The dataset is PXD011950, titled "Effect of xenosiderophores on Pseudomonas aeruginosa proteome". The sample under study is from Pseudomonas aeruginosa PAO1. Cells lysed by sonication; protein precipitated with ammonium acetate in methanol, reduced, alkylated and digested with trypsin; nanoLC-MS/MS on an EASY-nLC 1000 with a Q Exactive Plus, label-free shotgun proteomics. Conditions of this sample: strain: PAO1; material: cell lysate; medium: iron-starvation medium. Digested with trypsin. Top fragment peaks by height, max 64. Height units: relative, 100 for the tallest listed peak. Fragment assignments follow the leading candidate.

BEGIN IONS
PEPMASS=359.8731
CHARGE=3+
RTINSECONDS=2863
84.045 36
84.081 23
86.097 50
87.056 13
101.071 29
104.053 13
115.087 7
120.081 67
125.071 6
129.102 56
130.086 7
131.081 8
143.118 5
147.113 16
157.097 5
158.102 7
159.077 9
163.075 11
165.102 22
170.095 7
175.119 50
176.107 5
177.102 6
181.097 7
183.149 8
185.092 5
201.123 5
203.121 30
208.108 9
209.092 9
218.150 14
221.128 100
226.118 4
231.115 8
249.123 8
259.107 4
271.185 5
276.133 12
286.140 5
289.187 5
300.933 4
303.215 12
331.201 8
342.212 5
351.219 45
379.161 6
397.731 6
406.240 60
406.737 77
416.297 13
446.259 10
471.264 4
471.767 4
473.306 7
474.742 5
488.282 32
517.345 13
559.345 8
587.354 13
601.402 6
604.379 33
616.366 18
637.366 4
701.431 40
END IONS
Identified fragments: 175.119: y1, 303.215: y2, 416.297: y3, 517.345: y4, 604.379: y5, 701.431: y6, 351.219: y6^2, 249.123: b2, 587.354: y5-NH3, 342.212: y6-H2O^2, 406.240: y7-H2O^2, 406.737: y7-NH3^2, 231.115: b2-H2O, 221.128: a2, 157.097: internal PS-CO, 185.092: internal PS, 226.118: internal QP, 276.133: internal FQ, 286.140: internal PST, 84.045: Imm-Q-NH3, 84.081: Imm-K-NH3, 86.097: Imm-L/I, 101.071: Imm-Q, 120.081: Imm-F
Proposed peptide: TFQPSTLKR 99%
Calculated monoisotopic mass: 1076.5978 Da; Explained intensity: 63%; Backbone bonds with an ion: 7 of 8; From protein: Large ribosomal subunit protein bL34 (rpmH, P29436); Residues whose order the peaks leave open: T1-F2